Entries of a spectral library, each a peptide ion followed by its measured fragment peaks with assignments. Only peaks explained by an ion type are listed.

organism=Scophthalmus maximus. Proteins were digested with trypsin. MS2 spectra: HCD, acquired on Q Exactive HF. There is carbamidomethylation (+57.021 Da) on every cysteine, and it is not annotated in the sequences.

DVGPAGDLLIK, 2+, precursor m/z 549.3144
Masse 187.108, Int. 1000 <a2>
Masse 883.526, Int. 658 <y9>
Masse 413.755, Int. 465 <y8²⁺>
Masse 729.451, Int. 456 <y7>
Masse 127.086, Int. 305 <GP-CO internal>
Masse 658.414, Int. 286 <y6>
Masse 215.103, Int. 259 <b2>
Masse 826.503, Int. 217 <y8>
Masse 442.266, Int. 215 <y9²⁺>
Masse 155.081, Int. 193 <GP internal>
Masse 129.102, Int. 164 <y1-H2O>
Masse 147.113, Int. 160 <y1>
Masse 226.119, Int. 103 <GPA internal>
Masse 130.087, Int. 72 <y1-NH3>
Masse 486.365, Int. 72 <y4>
Masse 260.197, Int. 70 <y2>
Masse 567.315, Int. 63 <PAGDLL internal>
Masse 169.098, Int. 60 <PA internal>
Masse 141.102, Int. 45 <PA-CO internal>
Masse 272.124, Int. 43 <b3>
Masse 341.148, Int. 36 <PAGD internal>
Masse 540.309, Int. 32 <p-H2O²⁺>
Masse 601.393, Int. 29 <y5>
Masse 283.141, Int. 27 <GPAG internal>
Masse 399.226, Int. 25 <GDLL internal>
Masse 286.142, Int. 21 <GDL internal>
Masse 454.230, Int. 19 <PAGDL internal>
Masse 373.281, Int. 18 <y3>
Masse 433.259, Int. 16 <y9-H2O²⁺>
Masse 820.416, Int. 15 <b9-H2O>
Confidence: very strong

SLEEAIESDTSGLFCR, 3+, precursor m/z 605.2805
Masse 173.129, Int. 1000 <a2>
Masse 652.324, Int. 947 <y5>
Masse 739.356, Int. 703 <y6>
Masse 482.218, Int. 671 <y3>
Masse 120.081, Int. 619 <immonium F>
Masse 201.124, Int. 434 <b2>
Masse 1042.461, Int. 311 <y9>
Masse 530.245, Int. 304 <b5>
Masse 175.119, Int. 301 <y1>
Masse 243.133, Int. 240 <LE internal>
Masse 133.043, Int. 235 <immonium C(cam)>
Masse 143.118, Int. 235 <GL-CO internal>
Masse 595.307, Int. 232 <y4>
Masse 1153.500, Int. 221 <y10-H2O>
Masse 215.139, Int. 210 <LE-CO internal>
Masse 171.114, Int. 194 <GL internal>
Confidence: very strong

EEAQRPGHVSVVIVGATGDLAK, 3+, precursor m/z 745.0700
Masse 645.334, Int. 1000 <b12²⁺>
Masse 732.389, Int. 873 <y8>
Masse 831.456, Int. 709 <y9>
Masse 586.794, Int. 665 <b11-H2O²⁺>
Masse 944.542, Int. 583 <y10>
Masse 595.799, Int. 522 <b11²⁺>
Masse 546.265, Int. 491 <b10²⁺>
Masse 701.875, Int. 365 <b13²⁺>
Masse 537.261, Int. 362 <b10-H2O²⁺>
Masse 453.214, Int. 293 <b8²⁺>
Masse 1043.614, Int. 292 <y11>
Masse 1229.714, Int. 205 <y13>
Masse 502.750, Int. 199 <b9²⁺>
Masse 636.330, Int. 158 <b12-H2O²⁺>
Masse 751.409, Int. 132 <b14²⁺>
Masse 675.367, Int. 130 <y7>
Masse 905.427, Int. 126 <b8>
Masse 604.331, Int. 106 <y6>
Masse 129.102, Int. 93 <y1-H2O>
Masse 614.297, Int. 87 <b5>
Masse 444.205, Int. 86 <b8-H2O²⁺>
Masse 331.235, Int. 82 <y3>
Masse 1289.672, Int. 81 <b12>
Masse 988.060, Int. 72 <y20²⁺>
Masse 1142.678, Int. 71 <y12>
Masse 218.150, Int. 70 <y2>
Masse 185.165, Int. 69 <VI-CO internal>
Masse 493.746, Int. 68 <b9-H2O²⁺>
Masse 739.401, Int. 67 <p-NH3³⁺>
Masse 110.071, Int. 66 <immonium H>
Masse 780.423, Int. 61 <b15²⁺ 13C>
Masse 147.113, Int. 61 <y1>
Masse 259.093, Int. 60 <b2>
Masse 1004.489, Int. 56 <b9>
Masse 693.371, Int. 52 <b13-NH3²⁺>
Masse 952.496, Int. 50 <b19²⁺ 13C>
Masse 231.098, Int. 50 <a2>
Masse 779.924, Int. 49 <b15²⁺>
Masse 951.990, Int. 39 <b19²⁺>
Masse 286.177, Int. 36 <VSV internal>
Masse 1328.768, Int. 36 <y14>
Masse 692.872, Int. 34 <b13-H2O²⁺>
Masse 213.161, Int. 34 <VI internal>
Masse 768.366, Int. 34 <b7>
Masse 815.939, Int. 33 <b16²⁺ 13C>
Masse 815.440, Int. 29 <b16²⁺>
Masse 274.104, Int. 27 <TGD internal>
Masse 739.063, Int. 27 <p-H2O³⁺>
Confidence: very strong

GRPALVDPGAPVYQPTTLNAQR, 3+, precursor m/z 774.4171
Masse 900.490, Int. 1000 <y8>
Masse 934.511, Int. 572 <b10>
Masse 709.399, Int. 318 <b7>
Masse 1130.632, Int. 184 <b12>
Masse 136.076, Int. 179 <immonium Y>
Masse 1028.550, Int. 169 <y9>
Masse 1191.611, Int. 166 <y10>
Masse 450.749, Int. 155 <y8²⁺>
Masse 488.252, Int. 155 <y4>
Masse 169.134, Int. 148 <PV-CO internal>
Masse 197.128, Int. 141 <PV internal>
Masse 516.286, Int. 136 <b11²⁺>
Masse 694.371, Int. 125 <y12²⁺>
Masse 467.759, Int. 108 <b10²⁺>
Masse 906.516, Int. 103 <a10>
Masse 1421.754, Int. 85 <b14>
Masse 292.129, Int. 81 <YQ internal>
Masse 1387.734, Int. 72 <y12>
Masse 702.390, Int. 69 <y6>
Masse 1293.702, Int. 69 <b13>
Masse 803.436, Int. 69 <y7>
Masse 565.819, Int. 62 <b12²⁺>
Masse 863.476, Int. 62 <b9>
Masse 360.192, Int. 59 <PVY internal>
Masse 505.774, Int. 58 <y9-H2O²⁺>
Masse 1011.522, Int. 51 <y9-NH3>
Masse 601.342, Int. 47 <y5>
Masse 594.373, Int. 46 <b6>
Masse 647.357, Int. 43 <b13²⁺>
Masse 882.480, Int. 41 <y8-H2O>
Masse 432.241, Int. 41 <b9²⁺>
Masse 226.119, Int. 37 <QP internal>
Masse 181.097, Int. 36 <PT-H2O internal>
Masse 341.145, Int. 32 <DPGA internal>
Masse 1102.638, Int. 29 <a12>
Masse 175.120, Int. 28 <y1>
Masse 686.359, Int. 28 <y12-NH3²⁺ 13C>
Masse 685.862, Int. 26 <y12-NH3²⁺>
Masse 1393.754, Int. 22 <a14>
Masse 1290.673, Int. 22 <y11>
Masse 155.081, Int. 21 <PG internal>
Masse 422.240, Int. 19 <PGAPV internal>
Masse 199.108, Int. 18 <PT internal>
Masse 374.214, Int. 18 <y3>
Masse 916.508, Int. 18 <b10-H2O>
Masse 806.933, Int. 17 <y15²⁺>
Masse 270.108, Int. 16 <DPG internal>
Masse 1010.542, Int. 14 <y9-H2O>
Masse 441.744, Int. 14 <y8-H2O²⁺>
Masse 691.390, Int. 14 <b7-H2O>
Masse 303.175, Int. 13 <y2>
Masse 585.301, Int. 13 <PVYQP internal>
Masse 1370.703, Int. 12 <y12-NH3>
Masse 587.793, Int. 12 <y10-NH3²⁺>
Masse 214.130, Int. 12 <b2>
Masse 403.725, Int. 11 <b8²⁺>
Masse 197.105, Int. 10 <b2-NH3>
Masse 171.112, Int. 10 <PT-CO internal>
Confidence: very strong